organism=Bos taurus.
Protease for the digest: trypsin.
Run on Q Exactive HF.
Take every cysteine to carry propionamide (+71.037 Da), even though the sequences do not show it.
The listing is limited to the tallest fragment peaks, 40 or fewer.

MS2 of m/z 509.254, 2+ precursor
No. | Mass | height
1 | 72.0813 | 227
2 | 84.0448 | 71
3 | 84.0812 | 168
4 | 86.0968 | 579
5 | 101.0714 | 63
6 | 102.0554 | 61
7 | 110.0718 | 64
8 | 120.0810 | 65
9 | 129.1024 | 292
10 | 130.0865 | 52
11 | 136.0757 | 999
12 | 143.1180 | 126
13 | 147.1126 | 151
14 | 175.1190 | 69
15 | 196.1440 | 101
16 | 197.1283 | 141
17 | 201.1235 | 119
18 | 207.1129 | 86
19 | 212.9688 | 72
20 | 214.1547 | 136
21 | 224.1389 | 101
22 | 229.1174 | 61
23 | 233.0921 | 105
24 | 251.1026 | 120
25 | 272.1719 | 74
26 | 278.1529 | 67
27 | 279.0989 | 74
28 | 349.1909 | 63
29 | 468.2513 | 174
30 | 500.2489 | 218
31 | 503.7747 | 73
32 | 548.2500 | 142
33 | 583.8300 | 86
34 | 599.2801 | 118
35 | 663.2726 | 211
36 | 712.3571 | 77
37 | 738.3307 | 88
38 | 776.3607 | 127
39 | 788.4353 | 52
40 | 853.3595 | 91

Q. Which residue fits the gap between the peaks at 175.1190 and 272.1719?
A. With a residue mass of 97.0528, proline (P) matches the gap of 97.0529.

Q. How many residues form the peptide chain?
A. 8 amino acid residues.

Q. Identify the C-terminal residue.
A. R, that is, arginine.

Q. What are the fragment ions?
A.
| m/z | ion |
|---|---|
| 175.12 | y1 |
| 272.17 | y2 |
| 548.25 | y4 |
| 663.27 | y5 |
| 776.36 | y6 |
| 599.28 | y5-CH4SO |
| 224.14 | b2-H2O |
| 101.07 | a1 |
| 214.15 | a2 |
| 500.25 | precursor-H2O 2+ |
| 84.04 | E-H2O immonium |
| 86.10 | L/I immonium |
| 102.06 | E immonium |

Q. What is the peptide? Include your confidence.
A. {"QLLDEM[Oxidation]PR": "confident"}

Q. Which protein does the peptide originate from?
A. Bridging integrator 3 (BIN3, Q08DY1), residues 178 to 185.

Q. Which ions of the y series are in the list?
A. y1, y2, y4, y5 and y6.

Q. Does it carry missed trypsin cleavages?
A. No missed cleavages.